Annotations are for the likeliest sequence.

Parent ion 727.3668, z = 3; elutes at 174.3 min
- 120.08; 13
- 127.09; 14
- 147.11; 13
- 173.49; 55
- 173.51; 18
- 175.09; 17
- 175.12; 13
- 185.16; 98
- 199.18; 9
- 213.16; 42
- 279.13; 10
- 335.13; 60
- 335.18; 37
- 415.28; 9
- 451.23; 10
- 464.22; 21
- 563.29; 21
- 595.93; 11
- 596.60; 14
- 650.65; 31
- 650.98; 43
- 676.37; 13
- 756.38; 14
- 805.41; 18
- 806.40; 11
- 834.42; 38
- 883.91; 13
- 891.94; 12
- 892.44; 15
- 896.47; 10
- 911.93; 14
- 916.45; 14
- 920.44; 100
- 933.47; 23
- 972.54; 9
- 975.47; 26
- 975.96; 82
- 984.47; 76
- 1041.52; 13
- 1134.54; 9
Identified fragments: y17^2+ 920.44; a2 185.16; y18-NH3^2+ 975.96; y18^2+ 984.47; b2 213.16; y15^2+ 834.42; y3 335.18; y18-H2O^2+ 975.47; y8 933.47; y5 563.29; y4 464.22; y7 805.41; y16^2+ M+1 892.44; y13^2+ 756.38; y8-NH3 916.45; y17-NH3^2+ 911.93; y6 676.37; y1 147.11; y16^2+ 891.94; b11 1134.54
Possible identities:
* VIQGDGVDINTLQEIVEGMK + a sodium ion in place of a proton (+21.982 Da) (site open) (high, 90%)
From protein: Nicotinamide phosphoribosyltransferase (Nampt, Q99KQ4)
Residues: 350-369
Protein's organism: Mus musculus
Precursor neutral mass: 2179.079 Da

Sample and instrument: Sample species: Mus musculus. Proteolysis was carried out with trypsin. The spectra come from Orbitrap Fusion Lumos, and fragmentation was by HCD.